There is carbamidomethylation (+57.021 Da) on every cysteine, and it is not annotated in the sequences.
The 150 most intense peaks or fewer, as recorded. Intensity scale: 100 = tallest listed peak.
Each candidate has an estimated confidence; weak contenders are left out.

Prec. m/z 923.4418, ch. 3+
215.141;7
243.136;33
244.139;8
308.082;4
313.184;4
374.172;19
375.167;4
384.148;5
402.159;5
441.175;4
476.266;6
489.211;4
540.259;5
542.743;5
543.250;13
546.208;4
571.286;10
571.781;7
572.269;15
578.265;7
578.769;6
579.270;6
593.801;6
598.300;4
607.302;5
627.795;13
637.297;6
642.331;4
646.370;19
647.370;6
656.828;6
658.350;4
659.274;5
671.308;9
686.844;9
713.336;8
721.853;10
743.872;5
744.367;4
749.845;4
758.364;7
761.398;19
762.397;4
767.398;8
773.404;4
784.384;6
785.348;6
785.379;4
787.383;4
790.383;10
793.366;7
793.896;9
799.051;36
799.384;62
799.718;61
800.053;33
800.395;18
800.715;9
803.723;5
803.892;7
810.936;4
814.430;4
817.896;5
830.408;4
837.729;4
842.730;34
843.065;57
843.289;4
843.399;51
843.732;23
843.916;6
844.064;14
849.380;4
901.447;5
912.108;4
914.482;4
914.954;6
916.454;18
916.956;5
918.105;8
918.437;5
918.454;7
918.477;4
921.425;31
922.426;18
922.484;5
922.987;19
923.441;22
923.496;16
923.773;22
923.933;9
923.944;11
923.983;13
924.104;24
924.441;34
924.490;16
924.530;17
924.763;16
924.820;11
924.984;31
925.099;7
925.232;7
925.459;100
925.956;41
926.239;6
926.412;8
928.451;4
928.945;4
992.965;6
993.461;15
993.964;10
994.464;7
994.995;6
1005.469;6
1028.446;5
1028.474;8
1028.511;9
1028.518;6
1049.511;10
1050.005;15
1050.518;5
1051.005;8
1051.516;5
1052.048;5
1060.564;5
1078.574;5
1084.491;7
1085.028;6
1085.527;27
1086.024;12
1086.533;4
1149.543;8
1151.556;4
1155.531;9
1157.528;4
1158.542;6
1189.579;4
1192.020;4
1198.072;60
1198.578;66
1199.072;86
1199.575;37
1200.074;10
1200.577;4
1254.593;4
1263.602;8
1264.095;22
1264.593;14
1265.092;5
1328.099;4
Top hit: IEMPEALENMDKIVAYCDGLMVAR
Chance of being right: 99%
Other possibilities: nothing close
Modified residues: only the fixed ones | Elemental formula: C118H194N30O38S4 | Calculated monoisotopic mass: 2767.3053 Da | Precursor error: -0.6 ppm | Explained intensity: 53% | Backbone bonds with an ion: 15 of 23 | Precursor neutral mass: 2767.304 Da
Interpreted peaks:
476.266,y4
646.370,y6 +GL
761.398,y7 +D
921.425,y8 +C
1084.491,y9 +Y
542.743,y9²⁺
1155.531,y10 +A
578.265,y10²⁺
1254.593,y11 +V
627.795,y11²⁺
928.451,y16²⁺
992.965,y17²⁺ +E
1049.511,y18²⁺ +L
1085.028,y19²⁺ +A
1149.543,y20²⁺ +E
1198.072,y21²⁺ +P
799.051,y21³⁺
1263.602,y22²⁺ +M
842.730,y22³⁺
1328.099,y23²⁺ +E
243.136,b2 +IE
374.172,b3 +M
671.308,b6 +PEA
784.384,b7 +L
215.141,a2
923.441,prec³⁺
375.167,MDK internal
489.211,NMDK internal
244.139,b2 M+1
578.769,y10²⁺ M+1
579.270,y10²⁺ M+2
647.370,y6 M+1
762.397,y7 M+1
799.384,y21³⁺ M+1
799.718,y21³⁺ M+2
800.053,y21³⁺ M+3
843.065,y22³⁺ M+1
843.399,y22³⁺ M+2
843.732,y22³⁺ M+3
922.426,y8 M+1
923.773,prec³⁺ M+1
928.945,y16²⁺ M+1
993.461,y17²⁺ M+1
993.964,y17²⁺ M+2
994.464,y17²⁺ M+3
1050.005,y18²⁺ M+1
1198.578,y21²⁺ M+1
1199.072,y21²⁺ M+2
1199.575,y21²⁺ M+3
1264.095,y22²⁺ M+1
1264.593,y22²⁺ M+2
1265.092,y22²⁺ M+3

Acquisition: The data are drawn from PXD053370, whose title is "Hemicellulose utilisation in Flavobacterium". The biological source of the sample is Flavobacterium sp. F52. Protein cleavage by trypsin. The spectra were recorded on Orbitrap Fusion.